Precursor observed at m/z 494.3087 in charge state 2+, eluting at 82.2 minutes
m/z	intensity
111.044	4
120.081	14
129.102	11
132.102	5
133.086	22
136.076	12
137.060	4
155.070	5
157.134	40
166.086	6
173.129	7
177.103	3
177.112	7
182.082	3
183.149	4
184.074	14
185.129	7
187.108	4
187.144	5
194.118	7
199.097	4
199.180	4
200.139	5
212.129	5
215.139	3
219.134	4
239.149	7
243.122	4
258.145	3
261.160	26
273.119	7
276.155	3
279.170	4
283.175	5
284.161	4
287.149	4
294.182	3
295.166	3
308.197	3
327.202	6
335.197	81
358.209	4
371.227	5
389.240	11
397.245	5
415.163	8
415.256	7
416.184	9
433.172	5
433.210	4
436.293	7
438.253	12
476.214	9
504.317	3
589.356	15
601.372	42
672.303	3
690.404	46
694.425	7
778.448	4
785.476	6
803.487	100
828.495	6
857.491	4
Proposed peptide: AILTSLIEK
P(correct): 0.99
Next best: n/a
Elemental formula: C45H82N10O14; Monoisotopic mass: 986.6012 Da; Precursor error: +1.7 ppm; Share of listed intensity explained: 37%; Bonds covered: 5 of 8; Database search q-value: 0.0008; Stretches of unproven order: A1-I2, S5-L6, E8-K9
What each peak is: 129.102 = y1-H2O, 157.134 = a2, 185.129 = b2, 258.145 = y2-H2O, 276.155 = y2, 371.227 = y3-H2O, 389.240 = y3, 415.256 = int ILTS, 589.356 = y5, 690.404 = y6, 785.476 = y7-H2O, 803.487 = y7

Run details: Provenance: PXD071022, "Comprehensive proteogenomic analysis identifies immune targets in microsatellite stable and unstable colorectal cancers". Sampled organism(s): Homo sapiens. Sample details: material: primary tumor tissue (colon); clinical group: colorectal adenocarcinoma; extract: HLA class I peptides (W6/32 immunoprecipitation). Keep in mind that nobody digested this sample with a protease before measuring it. The instrument in this experiment was Orbitrap Ascend.